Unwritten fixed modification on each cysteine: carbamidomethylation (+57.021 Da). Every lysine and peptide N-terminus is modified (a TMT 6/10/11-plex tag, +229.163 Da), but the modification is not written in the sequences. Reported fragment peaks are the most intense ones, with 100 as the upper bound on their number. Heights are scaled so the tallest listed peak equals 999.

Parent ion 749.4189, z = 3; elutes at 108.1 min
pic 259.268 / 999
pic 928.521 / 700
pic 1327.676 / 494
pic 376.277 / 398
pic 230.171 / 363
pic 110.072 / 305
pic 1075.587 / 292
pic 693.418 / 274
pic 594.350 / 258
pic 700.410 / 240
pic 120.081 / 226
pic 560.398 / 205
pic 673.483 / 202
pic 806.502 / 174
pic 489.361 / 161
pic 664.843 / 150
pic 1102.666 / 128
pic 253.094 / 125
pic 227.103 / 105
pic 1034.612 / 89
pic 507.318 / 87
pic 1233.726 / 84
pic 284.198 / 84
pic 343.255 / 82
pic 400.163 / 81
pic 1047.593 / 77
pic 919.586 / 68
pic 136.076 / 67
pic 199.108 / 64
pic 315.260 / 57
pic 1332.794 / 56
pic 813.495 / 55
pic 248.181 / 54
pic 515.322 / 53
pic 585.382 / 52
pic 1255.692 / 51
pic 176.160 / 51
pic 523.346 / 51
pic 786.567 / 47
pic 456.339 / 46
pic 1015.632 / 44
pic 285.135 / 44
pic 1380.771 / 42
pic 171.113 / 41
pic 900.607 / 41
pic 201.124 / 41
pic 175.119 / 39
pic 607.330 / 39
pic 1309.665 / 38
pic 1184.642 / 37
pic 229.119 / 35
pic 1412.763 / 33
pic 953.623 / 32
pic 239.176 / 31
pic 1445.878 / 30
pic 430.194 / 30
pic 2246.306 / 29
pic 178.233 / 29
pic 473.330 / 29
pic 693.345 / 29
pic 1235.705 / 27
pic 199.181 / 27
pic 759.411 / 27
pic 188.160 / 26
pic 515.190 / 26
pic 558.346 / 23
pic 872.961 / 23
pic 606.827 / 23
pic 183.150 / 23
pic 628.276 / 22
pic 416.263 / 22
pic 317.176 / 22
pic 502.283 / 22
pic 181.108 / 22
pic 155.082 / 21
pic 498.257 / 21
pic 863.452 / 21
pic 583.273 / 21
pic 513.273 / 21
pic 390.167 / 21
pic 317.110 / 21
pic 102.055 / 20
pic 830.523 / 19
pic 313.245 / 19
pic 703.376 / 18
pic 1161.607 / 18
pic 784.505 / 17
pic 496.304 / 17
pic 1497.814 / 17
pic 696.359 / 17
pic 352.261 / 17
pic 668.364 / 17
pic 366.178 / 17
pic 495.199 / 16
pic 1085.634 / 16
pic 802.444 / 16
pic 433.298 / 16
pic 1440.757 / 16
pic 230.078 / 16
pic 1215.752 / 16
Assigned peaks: y1 376.277; y2 507.318; y3 594.350; y4 693.418; y5 806.502; y6 919.586; y7 1034.612; b1 343.255; b2 456.339; b3 585.382; b4 700.410; b5 813.495; b6 928.521; b7 1075.587; b8^2+ 606.827; b9 1327.676; b10 1440.757; b9-18 1309.665; a1 315.260; a7 1047.593; a10 1412.763; internal DL-28 201.124; internal DL 229.119; internal HD 253.094; internal FH 285.135; internal HDI 366.178; internal DFH 400.163; internal DFHD 515.190; imm(E) 102.055; imm(H) 110.072; imm(F) 120.081; cleaved tag 230.171
Putative peptide: ILEDLDFHDIIVSMK [99%]
Modified residues: only the fixed ones
Share of listed intensity explained: 56%
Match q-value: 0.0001
From protein: 4-hydroxy-3-methylbut-2-en-1-yl diphosphate synthase (flavodoxin) (ispG, P54482)
Location: 167-181
Organism: Bacillus subtilis
Order not fixed by the main ion series: none

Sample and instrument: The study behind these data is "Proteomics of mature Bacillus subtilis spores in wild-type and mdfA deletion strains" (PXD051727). This one is from Bacillus subtilis PY79. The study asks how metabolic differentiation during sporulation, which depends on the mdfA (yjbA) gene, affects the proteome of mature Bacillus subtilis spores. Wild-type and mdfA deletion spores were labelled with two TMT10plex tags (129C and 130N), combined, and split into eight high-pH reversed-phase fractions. Conditions of this sample: strain: PY79; material: mature spores; extract: high pH reversed-phase peptide fraction; fraction: 5. Enzyme used for proteolysis: trypsin. Acquired on Orbitrap Fusion.